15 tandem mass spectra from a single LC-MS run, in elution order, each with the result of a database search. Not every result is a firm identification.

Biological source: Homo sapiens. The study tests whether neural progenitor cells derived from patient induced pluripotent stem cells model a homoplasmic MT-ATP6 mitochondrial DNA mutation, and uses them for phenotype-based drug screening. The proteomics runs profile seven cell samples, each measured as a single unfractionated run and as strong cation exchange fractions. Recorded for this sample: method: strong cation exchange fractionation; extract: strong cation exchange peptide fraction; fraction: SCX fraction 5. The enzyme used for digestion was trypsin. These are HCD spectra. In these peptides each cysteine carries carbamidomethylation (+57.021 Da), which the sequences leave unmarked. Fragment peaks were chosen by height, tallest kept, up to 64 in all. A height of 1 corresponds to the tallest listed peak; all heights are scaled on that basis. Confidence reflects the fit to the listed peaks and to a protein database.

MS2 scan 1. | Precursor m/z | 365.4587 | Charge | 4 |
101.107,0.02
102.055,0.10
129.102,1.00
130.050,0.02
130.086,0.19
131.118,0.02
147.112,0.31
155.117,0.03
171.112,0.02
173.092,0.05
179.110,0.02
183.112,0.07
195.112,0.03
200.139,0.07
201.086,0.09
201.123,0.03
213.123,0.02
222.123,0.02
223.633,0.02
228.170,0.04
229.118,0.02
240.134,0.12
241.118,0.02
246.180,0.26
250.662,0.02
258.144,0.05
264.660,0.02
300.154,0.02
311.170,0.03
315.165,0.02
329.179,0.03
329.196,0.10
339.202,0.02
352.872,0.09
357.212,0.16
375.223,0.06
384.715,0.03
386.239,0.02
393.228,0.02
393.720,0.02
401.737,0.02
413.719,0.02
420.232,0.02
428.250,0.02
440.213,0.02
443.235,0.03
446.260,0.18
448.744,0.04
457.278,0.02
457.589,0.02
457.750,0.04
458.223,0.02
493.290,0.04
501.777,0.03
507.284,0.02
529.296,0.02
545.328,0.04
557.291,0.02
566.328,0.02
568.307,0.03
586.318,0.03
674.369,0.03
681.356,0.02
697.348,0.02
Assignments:
147.112	y1 +K
246.180	y2 +V
375.223	y3 +E
446.260	y4 +A
223.633	y4++
545.328	y5 +V
674.369	y6 +E
401.737	y7++ +K
311.170	y8+++ +E
501.777	y9++ +A
200.139	b2 +AK
329.179	b3 +E
457.278	b4 +K
264.660	b5++ +A
393.228	b7++ +EK
457.750	b8++ +E
507.284	b9++ +V
129.102	y1-H2O
130.086	y1-NH3
228.170	y2-H2O
357.212	y3-H2O
179.110	y3-H2O++
428.250	y4-H2O
183.112	b2-NH3
384.715	b7-NH3++
448.744	b8-H2O++
171.112	int. VA
173.092	int. AE-CO
201.086	int. AE
201.123	int. EV-CO
229.118	int. EV
240.134	int. KE-H2O
258.144	int. KE
300.154	int. EVA
386.239	int. KEK
458.223	int. EKAE
101.107	imm(K)
102.055	imm(E)
Peptide matches:
#1 AKEKAEKEVAEVK (secure, 99%)

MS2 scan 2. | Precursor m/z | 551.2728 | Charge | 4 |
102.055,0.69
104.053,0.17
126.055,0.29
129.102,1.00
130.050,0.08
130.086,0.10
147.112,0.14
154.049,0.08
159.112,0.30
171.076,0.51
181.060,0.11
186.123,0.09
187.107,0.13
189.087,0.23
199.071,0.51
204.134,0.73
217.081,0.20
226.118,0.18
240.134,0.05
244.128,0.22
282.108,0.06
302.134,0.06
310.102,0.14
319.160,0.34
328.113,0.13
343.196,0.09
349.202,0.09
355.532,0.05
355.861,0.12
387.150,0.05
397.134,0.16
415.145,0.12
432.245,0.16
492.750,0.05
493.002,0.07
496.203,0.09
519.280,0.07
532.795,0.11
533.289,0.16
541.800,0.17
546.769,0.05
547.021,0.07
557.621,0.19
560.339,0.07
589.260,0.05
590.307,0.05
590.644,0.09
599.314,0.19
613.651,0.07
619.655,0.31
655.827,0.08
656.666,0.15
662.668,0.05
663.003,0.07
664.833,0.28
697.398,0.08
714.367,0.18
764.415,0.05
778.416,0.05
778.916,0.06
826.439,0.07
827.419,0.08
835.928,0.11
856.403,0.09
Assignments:
147.112	y1 +K
204.134	y2 +G
319.160	y3 +N(+0.98)
432.245	y4 +L
560.339	y5 +K
697.398	y6 +H
349.202	y6++
826.439	y7 +E
541.800	y9++ +QK
599.314	y10++ +D
664.833	y11++ +M
714.367	y12++ +V
778.416	y13++ +K
519.280	y13+++
835.928	y14++ +D
557.621	y14+++
590.644	y15+++ +V
619.655	y16+++ +S
662.668	y17+++ +E
217.081	b2 +ES
129.102	y1-H2O
130.086	y1-NH3
186.123	y2-H2O
187.107	y2-NH3
302.134	y3-NH3
532.795	y9-H2O++
533.289	y9-NH3++
590.307	y10-H2O++
655.827	y11-H2O++
827.419	y14-NH3++
199.071	b2-H2O
328.113	b3-H2O
415.145	b4-H2O
856.403	b8-H2O
102.055	a1
189.087	a2
546.769	parent-H2O++++
547.021	parent-NH3++++
244.128	int. DK
343.196	int. VDK
104.053	imm(M)
663.003	y17+++ isotope
778.916	y13++ isotope
Peptide matches:
#1 ESESVDKVMDQKEHKLN(+0.98)GK (secure, 99%)

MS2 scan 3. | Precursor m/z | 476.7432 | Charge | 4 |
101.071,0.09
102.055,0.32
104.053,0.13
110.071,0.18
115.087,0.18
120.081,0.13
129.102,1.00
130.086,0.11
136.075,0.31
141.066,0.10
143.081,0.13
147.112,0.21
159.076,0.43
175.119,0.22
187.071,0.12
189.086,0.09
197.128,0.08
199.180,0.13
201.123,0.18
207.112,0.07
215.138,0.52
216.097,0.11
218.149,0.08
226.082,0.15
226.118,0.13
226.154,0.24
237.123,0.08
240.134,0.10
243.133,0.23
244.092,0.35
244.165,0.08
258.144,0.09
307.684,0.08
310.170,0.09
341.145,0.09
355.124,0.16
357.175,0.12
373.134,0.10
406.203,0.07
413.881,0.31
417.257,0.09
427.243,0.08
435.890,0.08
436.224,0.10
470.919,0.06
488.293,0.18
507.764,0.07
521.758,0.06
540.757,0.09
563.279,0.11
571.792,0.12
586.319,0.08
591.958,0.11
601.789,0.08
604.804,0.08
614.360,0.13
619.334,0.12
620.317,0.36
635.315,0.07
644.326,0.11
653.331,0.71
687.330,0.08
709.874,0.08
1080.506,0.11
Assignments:
175.119	y1 +R
417.257	y3 +NK
488.293	y4 +A
619.334	y5 +M
310.170	y5++
1080.506	y10
540.757	y10++
604.804	y11++ +K
653.331	y12++ +P
435.890	y12+++
709.874	y13++ +I
243.133	b2 +LE
357.175	b3 +N
644.326	y12-H2O++
215.138	a2
355.124	int. ENE-H2O
373.134	int. ENE
102.055	imm(E)
104.053	imm(M)
436.224	y12+++ isotope
Peptide matches:
#1 LENEIPKTSGSEMANKR (secure, 99%)

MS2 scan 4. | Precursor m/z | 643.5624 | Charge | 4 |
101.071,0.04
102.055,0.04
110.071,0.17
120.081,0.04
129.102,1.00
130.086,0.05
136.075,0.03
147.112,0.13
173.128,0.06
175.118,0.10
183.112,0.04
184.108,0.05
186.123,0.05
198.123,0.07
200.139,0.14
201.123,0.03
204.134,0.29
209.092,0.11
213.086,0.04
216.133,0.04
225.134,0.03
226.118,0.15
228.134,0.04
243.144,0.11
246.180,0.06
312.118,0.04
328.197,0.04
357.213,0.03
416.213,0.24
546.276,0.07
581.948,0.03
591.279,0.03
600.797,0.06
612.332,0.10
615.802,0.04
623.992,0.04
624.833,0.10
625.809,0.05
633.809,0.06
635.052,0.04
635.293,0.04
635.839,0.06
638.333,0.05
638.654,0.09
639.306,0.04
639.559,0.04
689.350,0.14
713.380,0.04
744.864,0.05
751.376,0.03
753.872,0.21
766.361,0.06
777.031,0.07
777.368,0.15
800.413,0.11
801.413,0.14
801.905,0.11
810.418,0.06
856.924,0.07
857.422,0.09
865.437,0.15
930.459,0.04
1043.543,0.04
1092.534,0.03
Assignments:
147.112	y1 +K
204.134	y2 +G
416.213	y4 +PD
612.332	y6 +PV
713.380	y7 +T
800.413	y8 +S
546.276	y11++ +PGH
777.031	y23+++
243.144	b2 +NK
591.279	b17+++
129.102	y1-H2O
130.086	y1-NH3
186.123	y2-H2O
225.134	b2-H2O
226.118	b2-NH3
639.306	parent-NH3++++
102.055	imm(E)
110.071	imm(H)
120.081	imm(F)
639.559	parent-NH3++++ isotope
777.368	y23+++ isotope
Peptide matches:
#1 NKSEDGFGTKDVTTPGHSTPVPDGK (probable, 90%)

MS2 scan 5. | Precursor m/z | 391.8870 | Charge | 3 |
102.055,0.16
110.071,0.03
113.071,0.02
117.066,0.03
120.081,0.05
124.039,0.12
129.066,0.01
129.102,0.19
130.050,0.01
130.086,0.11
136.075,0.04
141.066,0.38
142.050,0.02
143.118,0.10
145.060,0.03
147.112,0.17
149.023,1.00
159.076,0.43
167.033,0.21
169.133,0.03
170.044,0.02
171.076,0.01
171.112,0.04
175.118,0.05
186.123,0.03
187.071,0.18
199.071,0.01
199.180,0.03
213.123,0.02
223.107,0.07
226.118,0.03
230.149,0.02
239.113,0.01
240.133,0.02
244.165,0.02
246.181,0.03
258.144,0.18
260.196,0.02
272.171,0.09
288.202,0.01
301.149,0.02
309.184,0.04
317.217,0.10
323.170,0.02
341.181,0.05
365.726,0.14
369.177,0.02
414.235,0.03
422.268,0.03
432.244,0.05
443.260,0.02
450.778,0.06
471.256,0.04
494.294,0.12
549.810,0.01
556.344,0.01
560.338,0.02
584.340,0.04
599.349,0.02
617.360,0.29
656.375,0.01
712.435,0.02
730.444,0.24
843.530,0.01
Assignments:
147.112	y1 +K
260.196	y2 +L
317.217	y3 +G
432.244	y4 +D
560.338	y5 +K
617.360	y6 +G
309.184	y6++
730.444	y7 +L
365.726	y7++
843.530	y8 +I
422.268	y8++
450.778	y9++ +G
494.294	y10++ +S
187.071	b2 +GE
129.102	y1-H2O
130.086	y1-NH3
414.235	y4-H2O
599.349	y6-H2O
712.435	y7-H2O
549.810	y11-H2O++
159.076	a2
240.133	int. SGI-H2O
258.144	int. SGI
301.149	int. GKD
102.055	imm(E)
Peptide matches:
#1 GESGILGKDGLK (secure, 99%)

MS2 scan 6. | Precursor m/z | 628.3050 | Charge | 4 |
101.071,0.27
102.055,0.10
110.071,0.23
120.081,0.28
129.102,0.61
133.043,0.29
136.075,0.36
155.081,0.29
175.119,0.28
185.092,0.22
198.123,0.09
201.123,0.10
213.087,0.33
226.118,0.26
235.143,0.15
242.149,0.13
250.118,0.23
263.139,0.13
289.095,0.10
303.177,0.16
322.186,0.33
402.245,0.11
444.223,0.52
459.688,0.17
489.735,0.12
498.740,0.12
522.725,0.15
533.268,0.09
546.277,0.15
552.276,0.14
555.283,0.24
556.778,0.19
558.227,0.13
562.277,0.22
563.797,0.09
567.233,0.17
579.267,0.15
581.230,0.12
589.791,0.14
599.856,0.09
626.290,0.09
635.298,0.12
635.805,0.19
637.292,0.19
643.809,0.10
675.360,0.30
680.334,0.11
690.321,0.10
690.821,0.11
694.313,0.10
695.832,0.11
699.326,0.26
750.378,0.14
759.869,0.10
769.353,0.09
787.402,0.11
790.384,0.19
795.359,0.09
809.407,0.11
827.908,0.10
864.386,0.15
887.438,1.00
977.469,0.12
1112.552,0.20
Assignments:
175.119	y1 +R
303.177	y3 +AG
402.245	y4 +V
562.277	y5 +C
675.360	y6 +I
790.384	y7 +D
887.438	y8 +P
444.223	y8++
1112.552	y11 +PGA
556.778	y11++
498.740	b9++
555.283	b10++ +L
635.298	b11++ +C
699.326	b12++ +Q
489.735	b9-H2O++
546.277	b10-H2O++
626.290	b11-H2O++
690.321	b12-H2O++
226.118	int. PGA
101.071	imm(Q)
102.055	imm(E)
110.071	imm(H)
133.043	imm(C(cam))
635.805	b11++ isotope
690.821	b12-H2O++ isotope
Peptide matches:
#1 HTEKVQDGTLCQPGAPDICVAGR isolated at M+1 (probable, 90%)

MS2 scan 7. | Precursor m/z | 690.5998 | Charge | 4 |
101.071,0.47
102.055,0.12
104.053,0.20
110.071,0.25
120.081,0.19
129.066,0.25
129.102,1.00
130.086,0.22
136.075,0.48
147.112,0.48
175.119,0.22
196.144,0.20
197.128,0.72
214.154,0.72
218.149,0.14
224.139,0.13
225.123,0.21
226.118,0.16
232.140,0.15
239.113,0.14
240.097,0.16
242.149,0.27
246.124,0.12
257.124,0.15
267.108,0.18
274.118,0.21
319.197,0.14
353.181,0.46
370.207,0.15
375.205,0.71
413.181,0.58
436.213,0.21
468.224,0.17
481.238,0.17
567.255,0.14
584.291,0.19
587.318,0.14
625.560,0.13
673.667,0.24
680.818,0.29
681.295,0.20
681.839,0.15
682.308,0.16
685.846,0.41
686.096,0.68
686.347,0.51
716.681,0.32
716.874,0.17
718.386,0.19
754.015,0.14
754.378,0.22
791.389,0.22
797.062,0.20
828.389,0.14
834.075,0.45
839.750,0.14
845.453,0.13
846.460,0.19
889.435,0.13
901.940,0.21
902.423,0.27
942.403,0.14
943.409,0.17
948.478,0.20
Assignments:
147.112	y1 +K
218.149	y2 +A
319.197	y3 +T
948.478	y8
716.874	y12++
673.667	y17+++
716.681	y18+++ +E
754.378	y19+++ +L
797.062	y20+++ +Q
839.750	y21+++ +Q
242.149	b2 +QI
370.207	b3 +Q
129.102	y1-H2O
130.086	y1-NH3
224.139	b2-H2O
225.123	b2-NH3
353.181	b3-NH3
481.238	b4-NH3
101.071	a1
214.154	a2
685.846	parent-H2O++++
686.096	parent-NH3++++
102.055	imm(E)
686.347	parent-NH3++++ isotope
Peptide matches:
#1 QIQQLESNNRDLQDKNCLLETAK isolated at M+1 (probable, 90%)

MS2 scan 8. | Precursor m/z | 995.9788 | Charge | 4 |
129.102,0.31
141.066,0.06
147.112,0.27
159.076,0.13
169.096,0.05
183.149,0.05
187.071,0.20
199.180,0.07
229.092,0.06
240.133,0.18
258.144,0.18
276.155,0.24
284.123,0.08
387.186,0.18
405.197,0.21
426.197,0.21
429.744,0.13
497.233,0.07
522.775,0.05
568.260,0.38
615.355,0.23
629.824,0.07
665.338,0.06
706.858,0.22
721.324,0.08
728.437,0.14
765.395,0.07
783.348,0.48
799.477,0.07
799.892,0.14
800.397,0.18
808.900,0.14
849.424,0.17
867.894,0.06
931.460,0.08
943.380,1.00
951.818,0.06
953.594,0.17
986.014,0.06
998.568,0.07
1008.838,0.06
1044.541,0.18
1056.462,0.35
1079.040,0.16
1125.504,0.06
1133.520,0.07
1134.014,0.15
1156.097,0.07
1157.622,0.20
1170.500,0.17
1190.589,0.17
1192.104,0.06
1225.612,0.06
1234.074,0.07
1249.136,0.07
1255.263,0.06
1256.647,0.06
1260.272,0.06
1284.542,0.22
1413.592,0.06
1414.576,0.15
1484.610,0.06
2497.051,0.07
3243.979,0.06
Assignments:
147.112	y1 +K
276.155	y2 +E
405.197	y3 +E
568.260	y4 +Y
783.348	y6 +SQ
943.380	y7 +C
1056.462	y8 +L
1170.500	y9 +N
1284.542	y10 +N
1413.592	y11 +E
1133.520	y20++
187.071	b2 +AD
284.123	b3 +P
426.197	b5 +AA
497.233	b6 +A
721.324	b8 +SH
931.460	b10 +PL
1044.541	b11 +L
522.775	b11++
1157.622	b12 +L
665.338	b14++ +N(+0.98)G
808.900	b17++ +DAT
1079.040	b22++
1249.136	b26++
129.102	y1-H2O
258.144	y2-H2O
387.186	y3-H2O
799.892	b17-H2O++
849.424	b18-H2O++
1190.589	b25-H2O++
159.076	a2
169.096	int. PA
229.092	int. NN
240.133	int. PAA
800.397	b17-H2O++ isotope
1134.014	y20++ isotope
Peptide matches:
#1 ADPAAASHPLLLN(+0.98)GDATVAQKNPGSVAENNLCSQYEEK (probable, 90%)

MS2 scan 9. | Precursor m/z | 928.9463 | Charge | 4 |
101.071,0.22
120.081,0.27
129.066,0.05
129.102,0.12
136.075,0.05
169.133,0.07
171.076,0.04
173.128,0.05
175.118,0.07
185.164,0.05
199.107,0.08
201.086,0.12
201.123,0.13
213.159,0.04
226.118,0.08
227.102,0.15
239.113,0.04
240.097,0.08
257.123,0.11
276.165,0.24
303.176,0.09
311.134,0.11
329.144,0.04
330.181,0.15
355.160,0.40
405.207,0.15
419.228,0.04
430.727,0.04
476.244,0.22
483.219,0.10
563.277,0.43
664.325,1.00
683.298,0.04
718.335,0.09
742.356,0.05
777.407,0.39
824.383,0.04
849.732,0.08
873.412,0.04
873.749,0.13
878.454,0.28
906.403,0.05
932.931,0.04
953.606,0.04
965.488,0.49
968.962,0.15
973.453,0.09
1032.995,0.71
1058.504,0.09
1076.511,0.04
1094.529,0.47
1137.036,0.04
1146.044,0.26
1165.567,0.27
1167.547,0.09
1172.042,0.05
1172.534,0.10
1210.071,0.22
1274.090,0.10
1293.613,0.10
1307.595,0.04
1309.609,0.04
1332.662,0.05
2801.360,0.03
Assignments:
175.118	y1 +R
276.165	y2 +T
405.207	y3 +E
476.244	y4 +A
563.277	y5 +S
664.325	y6 +T
777.407	y7 +L
878.454	y8 +T
965.488	y9 +S
1094.529	y10 +E
1165.567	y11 +A
1293.613	y12 +Q
824.383	y15++ +PEQ
201.123	b2 +LS
419.228	b4 +FA
1332.662	b12
968.962	b18++
1032.995	b19++ +Q
1146.044	b21++ +PE
1210.071	b22++ +Q
1274.090	b23++ +Q
849.732	b23+++
1309.609	b24++ +A
873.412	b24+++
430.727	y8-H2O++
1076.511	y10-H2O
330.181	b3-H2O
718.335	b7-H2O
1137.036	b21-H2O++
173.128	a2
199.107	int. TP
201.086	int. AE
226.118	int. QP
227.102	int. EP
257.123	int. QQ
311.134	int. QAE-H2O
329.144	int. QAE
355.160	int. QPE
483.219	int. QPEQ
683.298	int. PEQQAE
101.071	imm(Q)
120.081	imm(F)
873.749	b24+++ isotope
Peptide matches:
#1 LSFASETPLEKEPHSPADQPEQQAESTLTSAETR isolated at M+1 (probable, 90%)

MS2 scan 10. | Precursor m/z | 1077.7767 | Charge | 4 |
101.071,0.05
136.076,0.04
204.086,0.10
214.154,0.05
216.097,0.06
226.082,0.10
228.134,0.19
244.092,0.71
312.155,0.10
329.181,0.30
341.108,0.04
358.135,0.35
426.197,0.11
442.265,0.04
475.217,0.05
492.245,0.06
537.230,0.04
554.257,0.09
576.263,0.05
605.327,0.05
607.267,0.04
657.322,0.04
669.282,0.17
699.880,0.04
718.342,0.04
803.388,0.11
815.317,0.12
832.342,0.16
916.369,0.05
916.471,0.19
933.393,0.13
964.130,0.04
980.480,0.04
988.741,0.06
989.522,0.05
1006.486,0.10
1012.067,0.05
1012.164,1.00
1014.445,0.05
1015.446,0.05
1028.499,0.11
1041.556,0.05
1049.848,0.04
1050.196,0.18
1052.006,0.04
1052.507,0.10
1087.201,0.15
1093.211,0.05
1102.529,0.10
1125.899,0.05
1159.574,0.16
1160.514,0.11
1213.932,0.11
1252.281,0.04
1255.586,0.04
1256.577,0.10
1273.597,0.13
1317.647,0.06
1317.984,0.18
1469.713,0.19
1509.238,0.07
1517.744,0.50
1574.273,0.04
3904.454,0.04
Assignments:
989.522	y9
1052.006	y18++
1102.529	y19++ +T
1517.744	y27++
1012.164	y27+++
1574.273	y28++ +I
1049.848	y28+++
244.092	b2 +NE
358.135	b3 +N
554.257	b5 +PV
669.282	b6 +D
832.342	b7 +Y
933.393	b8 +T
1160.514	b10 +VQ
1273.597	b11 +I
442.265	y4-NH3
1317.647	y23-H2O++
1509.238	y27-NH3++
226.082	b2-H2O
341.108	b3-NH3
537.230	b5-NH3
815.317	b7-NH3
916.369	b8-NH3
1014.445	b9-H2O
1015.446	b9-NH3
1255.586	b11-H2O
1256.577	b11-NH3
216.097	a2
228.134	int. VQ
312.155	int. PVD
329.181	int. TVQ
426.197	int. NPVD
475.217	int. PVDY
492.245	int. YTVQ
576.263	int. PVDYT
101.071	imm(Q)
136.076	imm(Y)
1052.507	y18++ isotope
Peptide matches:
#1 NENPVDYTVQIPPSTTYAITPMKRPMEEDGEEKSPSKK isolated at M+1 (probable, 90%)

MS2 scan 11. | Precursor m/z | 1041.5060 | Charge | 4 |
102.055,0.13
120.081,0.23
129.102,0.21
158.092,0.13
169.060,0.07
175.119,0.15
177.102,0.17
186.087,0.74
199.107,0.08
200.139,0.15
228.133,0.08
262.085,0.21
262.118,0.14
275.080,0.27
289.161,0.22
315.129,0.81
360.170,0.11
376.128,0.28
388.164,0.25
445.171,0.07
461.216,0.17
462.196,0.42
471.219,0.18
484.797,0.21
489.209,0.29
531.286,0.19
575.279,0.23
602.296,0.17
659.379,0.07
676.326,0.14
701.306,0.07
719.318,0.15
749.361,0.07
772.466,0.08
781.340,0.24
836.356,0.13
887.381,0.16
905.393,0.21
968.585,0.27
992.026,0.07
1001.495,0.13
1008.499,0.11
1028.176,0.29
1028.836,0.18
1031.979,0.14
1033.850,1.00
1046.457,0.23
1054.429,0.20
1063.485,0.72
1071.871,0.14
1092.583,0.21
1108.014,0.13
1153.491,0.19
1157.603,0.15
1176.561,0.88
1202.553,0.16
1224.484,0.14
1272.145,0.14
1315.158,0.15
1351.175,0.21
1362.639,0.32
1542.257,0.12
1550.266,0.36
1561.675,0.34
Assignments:
175.119	y1 +R
289.161	y2 +N
531.286	y4 +LE
659.379	y5 +K
772.466	y6 +I
968.585	y8 +PV
484.797	y8++
992.026	y17++
1157.603	y20++ +MVT
1272.145	y22++ +NN(+0.98)
1351.175	y24++ +AS
1071.871	y29+++
186.087	b2 +NA
315.129	b3 +E
462.196	b4 +F
575.279	b5 +L
676.326	b6 +T
836.356	b7 +C
1063.485	b9 +NI
1542.257	y28-NH3++
169.060	b2-NH3
445.171	b4-NH3
1046.457	b9-NH3
158.092	a2
199.107	int. PT
200.139	int. NI-CO
228.133	int. NI
262.085	int. TC
275.080	int. CN
376.128	int. TCN
388.164	int. CNI
471.219	int. PTSNA
489.209	int. LTCN
102.055	imm(E)
120.081	imm(F)
Peptide matches:
#1 NAEFLTCNIPTSNASNN(+0.98)MVTTEKVENGQEPVIKLENR (outside chance, 30%)
#2 NAEFLTCNIPTSNASNNMVTTEKVENGQEPVIKLENR isolated at M+1 (outside chance, 25%)
#3 NAEFLTCNIPTSNASN(+0.98)NMVTTEKVENGQEPVIKLENR (outside chance, 20%)
#4 NAEFLTCN(+0.98)IPTSNASNNMVTTEKVENGQEPVIKLENR (outside chance, 15%)

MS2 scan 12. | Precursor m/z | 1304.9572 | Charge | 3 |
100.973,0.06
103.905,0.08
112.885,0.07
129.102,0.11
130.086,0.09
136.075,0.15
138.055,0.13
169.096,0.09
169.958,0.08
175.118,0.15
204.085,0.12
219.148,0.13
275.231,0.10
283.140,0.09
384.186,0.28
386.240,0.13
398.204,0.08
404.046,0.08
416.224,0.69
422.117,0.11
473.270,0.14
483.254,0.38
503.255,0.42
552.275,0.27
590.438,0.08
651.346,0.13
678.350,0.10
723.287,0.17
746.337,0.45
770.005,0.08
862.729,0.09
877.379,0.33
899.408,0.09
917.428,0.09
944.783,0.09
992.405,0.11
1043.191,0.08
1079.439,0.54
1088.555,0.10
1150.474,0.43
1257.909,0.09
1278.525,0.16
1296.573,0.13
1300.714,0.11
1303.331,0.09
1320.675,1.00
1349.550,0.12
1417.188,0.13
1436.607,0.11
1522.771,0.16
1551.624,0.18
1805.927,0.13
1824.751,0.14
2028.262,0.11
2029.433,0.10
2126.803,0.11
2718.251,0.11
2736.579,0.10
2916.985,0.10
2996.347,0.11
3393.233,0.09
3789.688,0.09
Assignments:
175.118	y1 +R
416.224	y4 +PGS
503.255	y5 +S
746.337	y8 +GGE
877.379	y9 +M
992.405	y10 +D
1079.439	y11 +S
1150.474	y12 +A
1278.525	y13 +Q
1349.550	y14 +A
1436.607	y15 +S
1551.624	y16 +D
1824.751	y19 +SSV
1296.573	y27++
386.240	b4
473.270	b5 +S
1320.675	b13
1417.188	b29++
552.275	b11-NH3++
384.186	int. PTNA
483.254	int. PTNAV
Peptide matches:
#1 KSAVSPSTFNTSIPTNAVSVVSSVDSAQASDMGGESPGSR isolated at M+1 (probable, 90%)

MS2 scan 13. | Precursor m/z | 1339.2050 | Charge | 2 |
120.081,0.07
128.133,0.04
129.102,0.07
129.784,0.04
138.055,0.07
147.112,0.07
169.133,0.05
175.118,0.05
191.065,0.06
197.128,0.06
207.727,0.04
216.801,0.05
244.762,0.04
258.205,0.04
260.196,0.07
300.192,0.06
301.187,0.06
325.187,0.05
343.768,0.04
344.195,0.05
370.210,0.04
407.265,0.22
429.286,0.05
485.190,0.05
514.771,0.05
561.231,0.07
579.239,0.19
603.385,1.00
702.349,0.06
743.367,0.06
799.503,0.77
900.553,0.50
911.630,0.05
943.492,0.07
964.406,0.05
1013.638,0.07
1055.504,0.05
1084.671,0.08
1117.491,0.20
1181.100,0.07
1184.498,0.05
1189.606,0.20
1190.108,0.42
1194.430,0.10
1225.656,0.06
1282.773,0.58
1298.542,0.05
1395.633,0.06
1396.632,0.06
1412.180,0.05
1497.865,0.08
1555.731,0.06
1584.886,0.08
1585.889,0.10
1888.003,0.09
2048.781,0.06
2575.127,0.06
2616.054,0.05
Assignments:
147.112	y1 +K
260.196	y2 +L
407.265	y3 +F
603.385	y5 +PV
799.503	y7 +PV
900.553	y8 +T
1013.638	y9 +L
1084.671	y10 +A
1282.773	y12 +PT
1497.865	y14 +NT
1584.886	y15 +S
1189.606	y23++
300.192	b3 +VIS
1395.633	b14
129.102	y1-H2O
1181.100	y23-NH3++
169.133	int. PV-CO
197.128	int. PV
344.195	int. PVF
579.239	int. PSSGYS
120.081	imm(F)
1190.108	y23++ isotope
1396.632	b14 isotope
1585.889	y15 isotope
Peptide matches:
#1 VISPSSGYSSQSNTPTALTPVPVFLK (probable, 90%)

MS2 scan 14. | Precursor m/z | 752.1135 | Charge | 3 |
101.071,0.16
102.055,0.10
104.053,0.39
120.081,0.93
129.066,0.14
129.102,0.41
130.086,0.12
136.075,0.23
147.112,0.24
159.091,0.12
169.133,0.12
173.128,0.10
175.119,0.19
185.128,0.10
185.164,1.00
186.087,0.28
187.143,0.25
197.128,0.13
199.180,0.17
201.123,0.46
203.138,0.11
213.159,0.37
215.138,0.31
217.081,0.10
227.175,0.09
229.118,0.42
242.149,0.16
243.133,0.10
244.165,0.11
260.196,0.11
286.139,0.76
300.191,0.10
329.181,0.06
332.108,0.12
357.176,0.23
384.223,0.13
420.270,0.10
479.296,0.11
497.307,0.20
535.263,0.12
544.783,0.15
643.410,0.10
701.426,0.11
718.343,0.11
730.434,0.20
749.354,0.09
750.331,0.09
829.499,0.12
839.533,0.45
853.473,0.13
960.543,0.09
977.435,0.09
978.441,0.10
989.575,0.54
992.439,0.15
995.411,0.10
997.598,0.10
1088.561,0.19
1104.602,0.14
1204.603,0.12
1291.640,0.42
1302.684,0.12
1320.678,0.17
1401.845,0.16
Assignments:
147.112	y1 +K
260.196	y2 +L
643.410	y7
839.533	y9 +PV
420.270	y9++
997.598	y11 +SA
1401.845	y15
701.426	y15++
229.118	b2 +DL
286.139	b3 +G
357.176	b4 +A
853.473	b9
129.102	y1-H2O
130.086	y1-NH3
201.123	a2
329.181	a4
242.149	int. LGA
384.223	int. PASK
497.307	int. PASKL
Peptide matches:
#1 DLGAPASKLPPPLSAPVAGLAALK (probable, 90%)

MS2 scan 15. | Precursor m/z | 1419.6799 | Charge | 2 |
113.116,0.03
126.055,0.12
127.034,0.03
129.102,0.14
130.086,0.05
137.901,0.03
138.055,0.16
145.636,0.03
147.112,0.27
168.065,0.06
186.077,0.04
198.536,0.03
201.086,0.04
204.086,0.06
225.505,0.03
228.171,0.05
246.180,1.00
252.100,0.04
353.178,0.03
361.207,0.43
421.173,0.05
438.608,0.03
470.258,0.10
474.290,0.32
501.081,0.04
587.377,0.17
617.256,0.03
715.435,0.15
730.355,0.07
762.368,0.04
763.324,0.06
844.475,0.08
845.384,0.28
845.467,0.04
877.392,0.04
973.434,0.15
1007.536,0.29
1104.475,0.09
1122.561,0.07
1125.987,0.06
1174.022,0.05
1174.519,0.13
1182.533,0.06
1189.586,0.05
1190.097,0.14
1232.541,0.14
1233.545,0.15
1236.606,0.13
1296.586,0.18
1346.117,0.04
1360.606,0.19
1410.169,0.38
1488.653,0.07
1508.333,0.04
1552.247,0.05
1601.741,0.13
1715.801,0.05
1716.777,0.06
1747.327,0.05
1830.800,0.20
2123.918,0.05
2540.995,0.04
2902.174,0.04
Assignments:
147.112	y1 +K
246.180	y2 +V
361.207	y3 +D
474.290	y4 +L
587.377	y5 +L
715.435	y6 +Q
844.475	y7 +E
1007.536	y8 +Y
1122.561	y9 +D
1236.606	y10 +N
730.355	b6
845.384	b7 +D
973.434	b8 +Q
1104.475	b9 +M
1232.541	b10 +Q
1360.606	b11 +Q
1488.653	b12 +Q
1601.741	b13 +L
1715.801	b14 +N
1830.800	b15 +D
1125.987	b18++ +YEQ
1182.533	b19++ +L
1296.586	b21++ +LD
1346.117	b22++ +V
129.102	y1-H2O
130.086	y1-NH3
228.171	y2-H2O
1174.022	b19-NH3++
1410.169	parent-H2O++
201.086	int. AE
421.173	int. YEQ
470.258	int. QLLD
1174.519	b19-NH3++ isotope
1233.545	b10 isotope
Peptide matches:
#1 EMAEIRDQMQQQLNDYEQLLDVK isolated at M+1 (probable, 90%)